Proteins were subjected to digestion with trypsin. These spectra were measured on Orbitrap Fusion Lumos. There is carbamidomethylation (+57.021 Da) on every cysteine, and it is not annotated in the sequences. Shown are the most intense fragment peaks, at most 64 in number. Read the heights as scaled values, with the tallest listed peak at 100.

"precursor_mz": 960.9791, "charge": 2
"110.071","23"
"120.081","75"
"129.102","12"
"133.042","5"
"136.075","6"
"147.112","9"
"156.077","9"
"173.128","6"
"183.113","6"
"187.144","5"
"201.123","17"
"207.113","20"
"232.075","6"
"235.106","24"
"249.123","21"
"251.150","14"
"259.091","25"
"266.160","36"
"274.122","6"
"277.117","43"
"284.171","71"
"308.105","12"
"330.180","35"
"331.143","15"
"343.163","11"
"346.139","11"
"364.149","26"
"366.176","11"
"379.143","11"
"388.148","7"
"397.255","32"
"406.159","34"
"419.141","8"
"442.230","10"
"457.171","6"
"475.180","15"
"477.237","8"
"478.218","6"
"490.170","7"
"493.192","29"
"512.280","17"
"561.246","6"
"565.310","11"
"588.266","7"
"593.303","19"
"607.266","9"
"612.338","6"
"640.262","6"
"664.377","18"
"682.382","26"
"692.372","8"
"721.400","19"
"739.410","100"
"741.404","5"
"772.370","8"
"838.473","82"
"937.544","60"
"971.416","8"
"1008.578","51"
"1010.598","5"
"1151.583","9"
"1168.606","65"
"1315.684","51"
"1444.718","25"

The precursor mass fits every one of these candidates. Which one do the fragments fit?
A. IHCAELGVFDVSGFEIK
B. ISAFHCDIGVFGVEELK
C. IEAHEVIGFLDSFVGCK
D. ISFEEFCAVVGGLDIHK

The answer is D. Matched b and y ion counts: 2 for A, 2 for B, 1 for C and 14 for D.

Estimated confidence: 99%
Fragment assignments:
y7 739.410
y8 838.473
Imm-F 120.081
y2 284.171
y11 1168.606
y9 937.544
y12 1315.684
y10 1008.578
internal FE 277.117
y2-H2O 266.160
b3-H2O 330.180
internal FEE 406.159
y3 397.255
internal SFEE 493.192
y6 682.382
internal SFE 364.149
internal EE 259.091
y13 1444.718
internal SF 235.106
Imm-H 110.071
internal FE-CO 249.123
internal SF-CO 207.113
y7-H2O 721.400
y6-H2O 664.377
y4 512.280
b2 201.123
internal CAV 331.143
internal IH 251.150
internal FC 308.105
y1-H2O 129.102
internal FCA 379.143
internal SFE-H2O 346.139
internal GGLD 343.163
internal DIH 366.176
y1 147.112
y11-NH3 1151.583
b4 477.237
internal FEE-H2O 388.148
b5-H2O 588.266
a2 173.128
internal CA 232.075
b2-H2O 183.113
Imm-C(cam) 133.042